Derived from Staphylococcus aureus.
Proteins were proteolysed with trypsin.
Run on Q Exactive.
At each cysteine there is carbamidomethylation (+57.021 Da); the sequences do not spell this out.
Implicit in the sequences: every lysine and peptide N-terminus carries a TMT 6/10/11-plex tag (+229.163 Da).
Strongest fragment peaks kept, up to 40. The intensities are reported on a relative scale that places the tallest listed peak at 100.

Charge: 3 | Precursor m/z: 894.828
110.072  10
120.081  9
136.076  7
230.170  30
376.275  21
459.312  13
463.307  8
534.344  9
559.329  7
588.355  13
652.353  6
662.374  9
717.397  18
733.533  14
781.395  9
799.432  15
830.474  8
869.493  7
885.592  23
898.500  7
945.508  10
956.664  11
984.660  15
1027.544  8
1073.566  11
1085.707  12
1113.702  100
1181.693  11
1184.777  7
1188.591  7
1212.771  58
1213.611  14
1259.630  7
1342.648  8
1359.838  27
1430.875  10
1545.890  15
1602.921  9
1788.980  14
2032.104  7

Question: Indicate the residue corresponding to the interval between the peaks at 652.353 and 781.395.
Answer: With a residue mass of 129.043, glutamate (E) matches the gap of 129.042.

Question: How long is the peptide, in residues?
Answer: It contains 18 residues.

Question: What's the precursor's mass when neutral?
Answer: 2681.462 Da; that is (m/z − 1.00728) times 3.

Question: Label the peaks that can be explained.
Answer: imm F 120.081 | whole tag 230.170 | y1 376.275 | y2-CH4SO 459.312 | y3-CH4SO 588.355 | y3 652.353 | y4-CH4SO 717.397 | y4 781.395 | b4 885.592 | y6-CH4SO 945.508 | a5 956.664 | b5 984.660 | y8-CH4SO 1073.566 | a6 1085.707 | b6 1113.702 | a7 1184.777 | y9-CH4SO 1188.591 | b7 1212.771 | y10-CH4SO 1259.630 | b8 1359.838 | b9 1430.875 | b10 1545.890 | b11 1602.921 | b13 1788.980

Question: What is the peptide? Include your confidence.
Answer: AKLNVEVFADGADIEEM(+15.99)K
Reliability: secure

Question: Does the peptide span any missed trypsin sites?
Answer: 1, on the C-terminal side of K2.

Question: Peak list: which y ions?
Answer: y1, y3 and y4.